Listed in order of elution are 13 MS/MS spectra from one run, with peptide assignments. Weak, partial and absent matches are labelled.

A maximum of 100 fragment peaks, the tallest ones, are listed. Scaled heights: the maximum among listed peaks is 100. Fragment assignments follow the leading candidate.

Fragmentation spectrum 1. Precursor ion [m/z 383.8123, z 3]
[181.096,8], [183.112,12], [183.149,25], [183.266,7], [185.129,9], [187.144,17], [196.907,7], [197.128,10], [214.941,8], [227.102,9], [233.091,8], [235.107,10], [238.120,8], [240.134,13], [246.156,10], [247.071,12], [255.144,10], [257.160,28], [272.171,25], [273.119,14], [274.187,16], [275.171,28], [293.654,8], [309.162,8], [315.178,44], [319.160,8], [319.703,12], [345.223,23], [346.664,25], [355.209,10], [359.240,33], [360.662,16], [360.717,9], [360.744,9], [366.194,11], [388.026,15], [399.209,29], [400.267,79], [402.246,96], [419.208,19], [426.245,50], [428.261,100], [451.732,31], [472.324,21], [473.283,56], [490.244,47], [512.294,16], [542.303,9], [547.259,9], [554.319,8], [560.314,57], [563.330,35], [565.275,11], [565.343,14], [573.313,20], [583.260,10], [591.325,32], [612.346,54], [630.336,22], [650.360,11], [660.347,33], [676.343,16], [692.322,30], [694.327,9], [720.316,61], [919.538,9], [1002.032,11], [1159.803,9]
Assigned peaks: none made
Peptide: no reliable match
Seems to contain ions of: RTGIYSAGAVR (3+, m/z 384.22): y2 274.187, b3 315.178, y3 345.223, y4 402.246, b4 428.261, y5 473.283, y6 560.314, b5 591.325

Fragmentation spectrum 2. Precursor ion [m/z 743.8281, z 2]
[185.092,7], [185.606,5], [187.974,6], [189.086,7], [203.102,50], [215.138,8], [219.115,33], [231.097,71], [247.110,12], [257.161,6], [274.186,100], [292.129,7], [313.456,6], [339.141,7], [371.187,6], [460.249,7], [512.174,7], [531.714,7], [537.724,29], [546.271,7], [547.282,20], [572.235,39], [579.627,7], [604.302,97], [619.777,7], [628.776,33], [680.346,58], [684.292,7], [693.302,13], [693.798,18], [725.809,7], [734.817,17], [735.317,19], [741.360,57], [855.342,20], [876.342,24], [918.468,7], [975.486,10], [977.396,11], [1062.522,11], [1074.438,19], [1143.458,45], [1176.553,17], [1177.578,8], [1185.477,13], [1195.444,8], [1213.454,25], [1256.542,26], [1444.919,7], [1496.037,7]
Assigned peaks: none made
Peptide: none found

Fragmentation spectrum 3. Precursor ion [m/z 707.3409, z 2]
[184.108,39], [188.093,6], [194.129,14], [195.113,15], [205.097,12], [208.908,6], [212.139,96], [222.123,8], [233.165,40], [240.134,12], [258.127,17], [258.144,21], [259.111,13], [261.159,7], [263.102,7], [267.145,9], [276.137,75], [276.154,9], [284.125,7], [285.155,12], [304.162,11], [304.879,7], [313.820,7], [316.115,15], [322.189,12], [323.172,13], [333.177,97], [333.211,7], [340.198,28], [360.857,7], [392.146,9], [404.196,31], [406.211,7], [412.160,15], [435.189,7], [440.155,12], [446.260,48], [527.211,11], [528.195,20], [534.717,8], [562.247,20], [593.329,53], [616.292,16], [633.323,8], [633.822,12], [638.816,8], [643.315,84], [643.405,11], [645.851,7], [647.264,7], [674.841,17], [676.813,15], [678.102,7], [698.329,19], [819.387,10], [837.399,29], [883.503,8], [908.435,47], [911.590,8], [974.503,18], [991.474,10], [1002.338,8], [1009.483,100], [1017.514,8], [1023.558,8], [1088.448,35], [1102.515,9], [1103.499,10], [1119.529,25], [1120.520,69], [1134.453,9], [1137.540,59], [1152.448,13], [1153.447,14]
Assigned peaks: none made
Peptide: unassigned
Seems to contain ions of: M[+15.9949]KQTAEDFLGEK (2+, m/z 706.84): b2 276.137, y2 276.154, y3 333.177, b3 404.196, y4 446.260, y5 593.329, y7 837.399, y8 908.435, y9 1009.483, y10 1137.540

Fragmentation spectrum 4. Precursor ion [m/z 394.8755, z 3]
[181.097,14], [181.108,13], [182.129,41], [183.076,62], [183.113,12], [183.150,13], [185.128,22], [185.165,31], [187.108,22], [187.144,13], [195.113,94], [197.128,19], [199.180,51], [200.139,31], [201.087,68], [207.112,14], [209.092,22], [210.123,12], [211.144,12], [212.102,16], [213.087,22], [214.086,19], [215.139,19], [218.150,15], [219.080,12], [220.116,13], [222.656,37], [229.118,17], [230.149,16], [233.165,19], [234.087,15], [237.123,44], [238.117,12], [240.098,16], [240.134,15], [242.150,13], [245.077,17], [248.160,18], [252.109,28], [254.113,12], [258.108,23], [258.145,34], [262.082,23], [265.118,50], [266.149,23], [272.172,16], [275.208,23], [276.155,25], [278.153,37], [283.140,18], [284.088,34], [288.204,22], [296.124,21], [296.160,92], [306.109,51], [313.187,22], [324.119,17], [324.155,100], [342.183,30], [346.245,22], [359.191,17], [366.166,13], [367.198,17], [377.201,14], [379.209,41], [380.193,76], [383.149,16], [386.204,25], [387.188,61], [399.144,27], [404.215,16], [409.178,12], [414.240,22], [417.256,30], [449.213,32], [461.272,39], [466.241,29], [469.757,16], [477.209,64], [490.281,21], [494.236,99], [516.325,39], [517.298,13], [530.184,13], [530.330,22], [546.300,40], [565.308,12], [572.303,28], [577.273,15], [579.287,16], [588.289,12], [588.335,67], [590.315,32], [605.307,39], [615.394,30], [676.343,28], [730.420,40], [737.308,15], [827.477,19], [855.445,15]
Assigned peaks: none made
Peptide: no confident match
Seems to contain ions of: LIEPDVVNKR (3+, m/z 394.90): y3 417.256, y4 516.325, y5 615.394, y6 730.420, y7 827.477

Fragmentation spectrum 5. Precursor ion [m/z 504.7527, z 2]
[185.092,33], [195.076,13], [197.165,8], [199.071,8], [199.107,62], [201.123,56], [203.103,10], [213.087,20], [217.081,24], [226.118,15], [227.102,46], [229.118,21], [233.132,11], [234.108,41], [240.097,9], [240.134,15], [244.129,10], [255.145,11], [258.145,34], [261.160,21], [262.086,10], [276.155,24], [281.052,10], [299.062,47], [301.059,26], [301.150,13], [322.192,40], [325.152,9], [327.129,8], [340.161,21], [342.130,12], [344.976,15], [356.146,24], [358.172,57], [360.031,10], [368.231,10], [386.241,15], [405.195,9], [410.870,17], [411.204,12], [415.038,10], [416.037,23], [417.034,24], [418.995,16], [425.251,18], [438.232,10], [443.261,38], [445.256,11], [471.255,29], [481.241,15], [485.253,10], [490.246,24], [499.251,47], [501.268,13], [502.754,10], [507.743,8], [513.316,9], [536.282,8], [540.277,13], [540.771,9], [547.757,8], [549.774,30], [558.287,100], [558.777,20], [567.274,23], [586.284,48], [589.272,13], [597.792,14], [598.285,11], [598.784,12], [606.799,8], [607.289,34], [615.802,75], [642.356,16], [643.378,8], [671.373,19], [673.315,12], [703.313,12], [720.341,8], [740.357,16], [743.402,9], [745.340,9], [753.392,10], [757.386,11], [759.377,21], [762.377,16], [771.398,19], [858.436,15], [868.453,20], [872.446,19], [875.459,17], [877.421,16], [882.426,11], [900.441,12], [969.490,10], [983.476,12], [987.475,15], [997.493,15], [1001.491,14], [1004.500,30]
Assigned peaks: none made
Peptide: unknown

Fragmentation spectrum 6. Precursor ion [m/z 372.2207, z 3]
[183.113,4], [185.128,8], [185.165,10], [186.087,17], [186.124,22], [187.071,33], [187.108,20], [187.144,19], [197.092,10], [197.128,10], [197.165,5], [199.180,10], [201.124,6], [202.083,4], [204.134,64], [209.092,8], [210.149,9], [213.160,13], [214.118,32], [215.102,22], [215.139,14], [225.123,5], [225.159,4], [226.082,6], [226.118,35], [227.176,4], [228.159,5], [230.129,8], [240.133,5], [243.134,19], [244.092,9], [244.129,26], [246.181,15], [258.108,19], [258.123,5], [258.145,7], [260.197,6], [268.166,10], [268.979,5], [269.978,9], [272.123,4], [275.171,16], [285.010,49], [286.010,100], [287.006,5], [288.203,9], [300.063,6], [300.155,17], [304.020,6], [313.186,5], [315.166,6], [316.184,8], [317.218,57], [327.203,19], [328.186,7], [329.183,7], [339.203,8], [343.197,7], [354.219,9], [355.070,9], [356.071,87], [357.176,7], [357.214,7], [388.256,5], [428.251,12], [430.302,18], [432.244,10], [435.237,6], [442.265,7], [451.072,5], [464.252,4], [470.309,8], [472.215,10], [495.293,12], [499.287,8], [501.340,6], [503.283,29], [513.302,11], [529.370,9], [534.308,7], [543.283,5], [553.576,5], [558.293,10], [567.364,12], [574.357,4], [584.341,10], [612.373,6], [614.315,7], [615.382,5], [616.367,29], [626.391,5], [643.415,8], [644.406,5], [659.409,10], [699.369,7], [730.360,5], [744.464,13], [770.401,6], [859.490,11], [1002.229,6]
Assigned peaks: none made
Peptide: no confident match

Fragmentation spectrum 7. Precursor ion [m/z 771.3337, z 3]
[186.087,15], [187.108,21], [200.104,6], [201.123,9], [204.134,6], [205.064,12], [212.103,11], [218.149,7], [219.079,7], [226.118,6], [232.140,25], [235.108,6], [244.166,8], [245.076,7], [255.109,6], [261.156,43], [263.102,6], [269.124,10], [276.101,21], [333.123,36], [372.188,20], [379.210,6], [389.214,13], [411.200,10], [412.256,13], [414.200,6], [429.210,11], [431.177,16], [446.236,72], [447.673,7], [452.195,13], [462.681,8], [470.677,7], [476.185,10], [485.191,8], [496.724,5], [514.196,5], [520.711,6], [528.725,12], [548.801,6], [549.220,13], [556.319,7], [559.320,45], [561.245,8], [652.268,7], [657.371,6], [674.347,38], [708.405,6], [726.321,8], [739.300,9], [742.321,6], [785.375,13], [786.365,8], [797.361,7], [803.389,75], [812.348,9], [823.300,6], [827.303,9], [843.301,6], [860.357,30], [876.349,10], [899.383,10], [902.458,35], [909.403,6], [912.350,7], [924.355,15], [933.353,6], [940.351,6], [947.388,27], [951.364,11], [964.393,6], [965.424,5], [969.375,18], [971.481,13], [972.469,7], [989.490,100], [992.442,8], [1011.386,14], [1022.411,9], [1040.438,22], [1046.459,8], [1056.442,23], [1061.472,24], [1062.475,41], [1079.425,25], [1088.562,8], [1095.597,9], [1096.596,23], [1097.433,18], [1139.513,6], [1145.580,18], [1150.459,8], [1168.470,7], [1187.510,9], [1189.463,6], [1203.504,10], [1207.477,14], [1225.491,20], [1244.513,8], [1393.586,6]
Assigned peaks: none made
Peptide: no reliable match
Seems to contain ions of: AGYGSGM[+15.9949]GGGTGAGAGVSVEDIGQGGK (3+, m/z 771.68): y2 204.134, y3 261.156, y4 389.214, y5 446.236, y6 559.320, y7 674.347, y8 803.389, y9 902.458, b11 912.350, b12 969.375, y10 989.490, y11 1088.562, b14 1097.433, y12 1145.580, b15 1168.470, b16 1225.491

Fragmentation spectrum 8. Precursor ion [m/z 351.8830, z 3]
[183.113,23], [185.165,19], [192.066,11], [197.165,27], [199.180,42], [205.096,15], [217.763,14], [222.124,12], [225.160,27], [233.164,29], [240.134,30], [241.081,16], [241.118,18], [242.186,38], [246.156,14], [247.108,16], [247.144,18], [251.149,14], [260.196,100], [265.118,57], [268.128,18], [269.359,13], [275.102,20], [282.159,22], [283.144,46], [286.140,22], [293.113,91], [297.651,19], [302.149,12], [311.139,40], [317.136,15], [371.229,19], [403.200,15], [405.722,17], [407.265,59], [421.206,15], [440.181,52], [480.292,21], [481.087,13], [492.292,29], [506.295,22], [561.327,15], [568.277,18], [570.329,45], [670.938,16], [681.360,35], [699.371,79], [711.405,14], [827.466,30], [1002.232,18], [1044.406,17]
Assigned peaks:
mz,ion
199.180,a2
242.186,y2-H2O
260.196,y2
371.229,internal-LKE
403.200,internal-KEY-H2O
405.722,y6-NH3²⁺
407.265,y3
421.206,internal-KEY
440.181,internal-EYF
568.277,internal-KEYF
570.329,y4
681.360,y5-H2O
699.371,y5
827.466,y6
Peptide: LLKEYFLK, 98%
Monoisotopic mass: 1052.6270 Da
Bonds covered: 5 of 7
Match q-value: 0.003

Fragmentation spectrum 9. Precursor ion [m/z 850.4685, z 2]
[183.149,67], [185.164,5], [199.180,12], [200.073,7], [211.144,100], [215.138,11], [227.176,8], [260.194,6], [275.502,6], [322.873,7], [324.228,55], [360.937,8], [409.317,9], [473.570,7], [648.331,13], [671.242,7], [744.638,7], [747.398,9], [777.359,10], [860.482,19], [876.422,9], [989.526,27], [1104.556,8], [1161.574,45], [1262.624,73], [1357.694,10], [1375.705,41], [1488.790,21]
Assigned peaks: none made
Peptide: unassigned

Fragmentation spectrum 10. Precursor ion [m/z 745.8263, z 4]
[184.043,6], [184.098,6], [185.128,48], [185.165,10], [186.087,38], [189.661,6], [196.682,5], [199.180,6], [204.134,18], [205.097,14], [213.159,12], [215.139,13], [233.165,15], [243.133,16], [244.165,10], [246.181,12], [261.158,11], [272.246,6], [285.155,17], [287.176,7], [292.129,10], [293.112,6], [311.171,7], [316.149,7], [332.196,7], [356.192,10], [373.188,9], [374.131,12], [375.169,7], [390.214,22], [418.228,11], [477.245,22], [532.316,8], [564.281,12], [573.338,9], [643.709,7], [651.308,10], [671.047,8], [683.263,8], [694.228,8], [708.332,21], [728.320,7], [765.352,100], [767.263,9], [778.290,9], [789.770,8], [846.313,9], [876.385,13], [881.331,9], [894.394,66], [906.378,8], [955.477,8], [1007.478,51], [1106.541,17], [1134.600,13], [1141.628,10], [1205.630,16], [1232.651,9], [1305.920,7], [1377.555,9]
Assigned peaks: none made
Peptide: unassigned

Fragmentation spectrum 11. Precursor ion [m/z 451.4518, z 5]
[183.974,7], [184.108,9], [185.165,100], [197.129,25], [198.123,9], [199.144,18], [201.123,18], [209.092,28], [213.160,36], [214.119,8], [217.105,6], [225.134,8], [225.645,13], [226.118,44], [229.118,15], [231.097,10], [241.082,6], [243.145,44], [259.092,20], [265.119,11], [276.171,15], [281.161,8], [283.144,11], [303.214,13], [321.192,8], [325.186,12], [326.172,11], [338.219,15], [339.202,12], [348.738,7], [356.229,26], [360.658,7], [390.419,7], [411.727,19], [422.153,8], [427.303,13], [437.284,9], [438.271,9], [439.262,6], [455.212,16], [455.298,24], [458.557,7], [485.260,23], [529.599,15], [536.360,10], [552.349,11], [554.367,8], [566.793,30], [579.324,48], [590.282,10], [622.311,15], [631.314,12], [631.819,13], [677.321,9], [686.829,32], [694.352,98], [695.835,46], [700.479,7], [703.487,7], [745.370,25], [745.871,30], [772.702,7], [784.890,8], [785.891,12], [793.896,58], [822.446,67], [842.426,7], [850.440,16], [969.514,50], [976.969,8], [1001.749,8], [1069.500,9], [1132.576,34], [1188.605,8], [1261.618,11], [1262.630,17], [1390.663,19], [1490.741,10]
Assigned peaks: none made
Peptide: no peptide assigned

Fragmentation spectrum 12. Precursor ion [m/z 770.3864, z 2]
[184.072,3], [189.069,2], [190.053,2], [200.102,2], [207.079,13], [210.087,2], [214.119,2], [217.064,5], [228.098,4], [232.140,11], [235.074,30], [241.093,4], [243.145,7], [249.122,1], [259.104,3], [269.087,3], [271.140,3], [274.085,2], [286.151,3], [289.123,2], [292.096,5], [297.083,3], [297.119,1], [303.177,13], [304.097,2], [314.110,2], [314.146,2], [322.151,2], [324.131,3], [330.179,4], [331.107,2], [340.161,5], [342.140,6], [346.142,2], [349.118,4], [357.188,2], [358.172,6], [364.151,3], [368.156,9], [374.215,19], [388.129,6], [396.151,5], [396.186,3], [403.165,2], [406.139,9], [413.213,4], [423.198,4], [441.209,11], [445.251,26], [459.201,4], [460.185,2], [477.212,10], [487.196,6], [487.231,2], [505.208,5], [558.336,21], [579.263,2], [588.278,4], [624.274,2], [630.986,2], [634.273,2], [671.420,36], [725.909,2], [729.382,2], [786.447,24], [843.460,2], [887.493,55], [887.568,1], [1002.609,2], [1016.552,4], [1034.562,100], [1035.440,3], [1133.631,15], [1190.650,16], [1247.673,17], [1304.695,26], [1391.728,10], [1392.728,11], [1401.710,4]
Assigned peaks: none made
Peptide: no reliable match
Seems to contain ions of: M[+15.9949]SGGGVFTDILAAAGR (2+, m/z 769.88): y2 232.140, b2 235.074, b3 292.096, y3 303.177, b4 349.118, y4 374.215, b5 406.139, y5 445.251, b6 505.208, y6 558.336, y7 671.420, y8 786.447, y9 887.493, y10 1034.562, y11 1133.631, y12 1190.650, y13 1247.673, y14 1304.695, y15 1391.728

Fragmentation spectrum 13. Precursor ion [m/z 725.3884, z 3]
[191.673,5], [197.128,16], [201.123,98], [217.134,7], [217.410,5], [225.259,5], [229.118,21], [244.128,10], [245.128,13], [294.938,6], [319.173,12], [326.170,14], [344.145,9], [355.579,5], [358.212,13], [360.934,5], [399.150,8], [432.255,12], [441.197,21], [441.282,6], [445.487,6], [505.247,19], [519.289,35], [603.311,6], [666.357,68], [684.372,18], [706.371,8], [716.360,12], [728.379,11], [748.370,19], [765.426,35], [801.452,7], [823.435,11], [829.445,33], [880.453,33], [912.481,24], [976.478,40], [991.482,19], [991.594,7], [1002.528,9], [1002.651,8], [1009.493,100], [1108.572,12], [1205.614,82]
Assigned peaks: none made
Peptide: no peptide assigned

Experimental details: The sample was sourced from Chlorobaculum tepidum TLS. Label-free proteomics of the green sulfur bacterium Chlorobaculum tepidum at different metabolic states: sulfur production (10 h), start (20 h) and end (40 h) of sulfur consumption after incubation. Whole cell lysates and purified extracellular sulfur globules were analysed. Sample details: material: whole cell lysate; time: 40 hours post incubation. Enzyme used for proteolysis: trypsin. Fragmentation technique: HCD.